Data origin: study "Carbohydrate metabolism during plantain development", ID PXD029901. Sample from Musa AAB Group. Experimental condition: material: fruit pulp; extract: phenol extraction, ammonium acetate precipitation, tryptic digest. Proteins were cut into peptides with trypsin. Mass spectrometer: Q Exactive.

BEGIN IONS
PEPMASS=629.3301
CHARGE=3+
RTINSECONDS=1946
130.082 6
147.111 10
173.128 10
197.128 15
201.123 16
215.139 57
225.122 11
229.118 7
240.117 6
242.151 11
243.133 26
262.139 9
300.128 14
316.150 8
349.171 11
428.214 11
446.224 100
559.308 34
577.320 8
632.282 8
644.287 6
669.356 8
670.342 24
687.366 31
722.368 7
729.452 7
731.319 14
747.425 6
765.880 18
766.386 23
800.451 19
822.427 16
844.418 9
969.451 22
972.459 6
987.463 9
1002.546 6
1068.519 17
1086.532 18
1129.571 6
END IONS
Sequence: ELLSGEKDDVIQLPSDK
Confidence: confident
Mods: none
Elemental formula: C81H136N20O31
Mass error: +0.2 ppm
Bond coverage: 12 of 16
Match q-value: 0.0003
Measured neutral mass: 1884.968 Da
Residues whose order the peaks leave open: E1-L2, G5-K7
What each peak is:
147.111 y1
173.128 int LS-CO
201.123 int LS
215.139 a2
225.122 b2-H2O
242.151 int IQ
243.133 b2
262.139 y2
349.171 y3
428.214 y4-H2O
446.224 y4
559.308 y5
669.356 y6-H2O
670.342 y6-NH3
687.366 y6
722.368 y13 2+
765.880 y14 2+
766.386 y14 2+ isotope
800.451 y7
822.427 y15 2+
969.451 b9-H2O
987.463 b9
1068.519 b10-H2O
1086.532 b10
1129.571 y10